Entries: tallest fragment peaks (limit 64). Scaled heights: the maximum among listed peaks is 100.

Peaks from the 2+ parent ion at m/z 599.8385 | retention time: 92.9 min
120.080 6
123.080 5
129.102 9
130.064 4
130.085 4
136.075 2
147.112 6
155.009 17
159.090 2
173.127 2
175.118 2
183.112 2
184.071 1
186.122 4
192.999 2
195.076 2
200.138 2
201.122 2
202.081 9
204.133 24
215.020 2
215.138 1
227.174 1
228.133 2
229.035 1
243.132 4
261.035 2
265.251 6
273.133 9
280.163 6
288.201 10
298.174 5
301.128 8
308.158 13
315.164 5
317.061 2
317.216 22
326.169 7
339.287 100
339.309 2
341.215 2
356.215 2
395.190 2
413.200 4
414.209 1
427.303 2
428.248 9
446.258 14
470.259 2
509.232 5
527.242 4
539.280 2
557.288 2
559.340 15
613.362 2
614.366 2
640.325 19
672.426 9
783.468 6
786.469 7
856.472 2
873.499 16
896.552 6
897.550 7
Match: [Gln->pyro-Glu]-QTISNLLEIGK
Reliability: 99%
PTMs: cyclisation to pyroglutamate on the N-terminus
Error: +1.6 ppm
Backbone bonds with an ion: 8 of 10
Protein: Palmitoyltransferase AKR1 (AKR1, P39010)
Position in protein: 455-465
Organism: Saccharomyces cerevisiae
Measured neutral mass: 1197.662 Da
Peak assignments: y1 147.112; y2 204.133; y3 317.216; y4 446.258; y5 559.340; y6 672.426; y7 786.469; y8 873.499; b3 326.169; b4 413.200; b5 527.242; b6 640.325; y1-H2O 129.102; y1-NH3 130.085; y2-H2O 186.122; y4-H2O 428.248; y8-NH3 856.472; b2-H2O 195.076; b3-H2O 308.158; b4-H2O 395.190; b5-H2O 509.232; a3 298.174; internal IS-CO 173.127; internal IS-H2O 183.112; internal SN-H2O 184.071; internal NL-CO 200.138; internal IS 201.122; internal SN 202.081; internal TI 215.138; internal LL 227.174; internal NL 228.133; internal LE 243.132; internal ISN 315.164; internal NLL 341.215; internal LLE 356.215; internal NLLE 470.259
Probable second peptide in the scan: NWLGLPIDIR, 2+, precursor 598.84. Ions: y1 175.118; y2 288.201; b2 301.128; b3 414.209; y5 613.362; y7 783.468; y8 896.552

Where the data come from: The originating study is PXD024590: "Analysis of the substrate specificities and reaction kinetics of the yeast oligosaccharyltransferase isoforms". Organism(s): Saccharomyces cerevisiae. Sample details: strain: BY4742 derivative; material: purified oligosaccharyltransferase complex; genotype: OST3 complex only (ost6 deletion, OST3 overexpression, OST4-1D4 tag); extract: tryptic peptides, EndoH deglycosylated. Cleaved with trypsin. Recorded with HCD fragmentation (instrument: Q Exactive).